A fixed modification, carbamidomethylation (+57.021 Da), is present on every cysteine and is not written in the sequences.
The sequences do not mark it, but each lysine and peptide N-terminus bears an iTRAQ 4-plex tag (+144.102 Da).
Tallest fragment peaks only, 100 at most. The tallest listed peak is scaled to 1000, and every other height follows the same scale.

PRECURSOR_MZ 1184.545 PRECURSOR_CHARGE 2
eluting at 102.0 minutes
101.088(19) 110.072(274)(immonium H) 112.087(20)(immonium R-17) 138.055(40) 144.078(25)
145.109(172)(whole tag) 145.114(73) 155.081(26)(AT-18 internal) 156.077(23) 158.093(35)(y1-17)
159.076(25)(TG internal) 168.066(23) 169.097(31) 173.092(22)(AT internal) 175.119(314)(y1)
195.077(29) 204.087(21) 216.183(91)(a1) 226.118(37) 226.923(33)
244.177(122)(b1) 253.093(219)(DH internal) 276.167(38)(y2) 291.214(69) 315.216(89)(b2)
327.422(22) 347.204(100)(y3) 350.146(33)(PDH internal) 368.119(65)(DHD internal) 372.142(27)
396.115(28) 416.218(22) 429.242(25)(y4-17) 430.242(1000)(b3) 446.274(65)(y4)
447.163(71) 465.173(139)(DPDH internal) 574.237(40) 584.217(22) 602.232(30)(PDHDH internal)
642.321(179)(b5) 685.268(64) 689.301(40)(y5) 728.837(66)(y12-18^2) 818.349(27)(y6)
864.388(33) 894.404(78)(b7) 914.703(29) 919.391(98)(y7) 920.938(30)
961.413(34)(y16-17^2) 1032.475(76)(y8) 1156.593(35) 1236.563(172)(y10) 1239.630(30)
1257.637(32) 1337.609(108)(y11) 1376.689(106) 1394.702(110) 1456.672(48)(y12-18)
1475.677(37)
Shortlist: {"VADPDHDHTGFLTEY(+79.97)VATR": "95%"}
PTMs: phosphorylation on Y15
Elemental formula: C98[13C]3H151N27[15N]O36P
Bond coverage: 15 of 18
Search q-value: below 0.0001
Observed mass: 2367.075 Da
Residues the ladder does not order: P4-D5, H6-D7, G10-F11

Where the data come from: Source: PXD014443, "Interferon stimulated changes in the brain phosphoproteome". This sample is of Mus musculus origin. Sample conditions: material: primary astrocytes; extract: singly phosphorylated peptides; fraction: 2. The proteins had been digested by trypsin. The instrument used was Q Exactive.